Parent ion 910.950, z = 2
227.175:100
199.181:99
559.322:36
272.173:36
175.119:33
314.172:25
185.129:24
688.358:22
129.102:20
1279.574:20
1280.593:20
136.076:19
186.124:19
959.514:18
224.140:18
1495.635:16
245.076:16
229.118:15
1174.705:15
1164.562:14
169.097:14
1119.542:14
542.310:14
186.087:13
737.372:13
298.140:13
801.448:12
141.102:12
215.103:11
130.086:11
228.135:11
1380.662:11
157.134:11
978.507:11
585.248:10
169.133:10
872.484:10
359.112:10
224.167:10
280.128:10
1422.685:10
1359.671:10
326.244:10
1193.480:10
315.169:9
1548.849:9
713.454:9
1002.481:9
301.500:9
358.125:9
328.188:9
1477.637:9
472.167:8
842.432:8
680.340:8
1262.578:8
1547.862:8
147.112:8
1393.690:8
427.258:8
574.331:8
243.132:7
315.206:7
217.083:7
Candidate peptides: {"LLVDTC(+57.02)C(+57.02)SALEK(+57.02)AGQV": "70%", "something unlisted": "30%"}
Precursor neutral mass: 1819.885 Da
Marked peaks: 227.175: b2, 199.181: a2, 559.322: y5, 314.172: int ALE, 688.358: y6, 1279.574: y11, 959.514: y9, 1495.635: y13, 229.118: y2-NH3, 1119.542: y10, 542.310: b5, 801.448: y7, 228.135: y2-H2O, 872.484: y8, 326.244: b3, 328.188: int LVD, 1477.637: y13-H2O, 1262.578: b11

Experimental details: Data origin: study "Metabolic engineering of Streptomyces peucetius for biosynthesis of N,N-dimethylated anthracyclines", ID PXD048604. Biological source: Streptomyces peucetius subsp. caesius. Cleavage enzyme: trypsin. Run on Q Exactive HF, fragmented with HCD.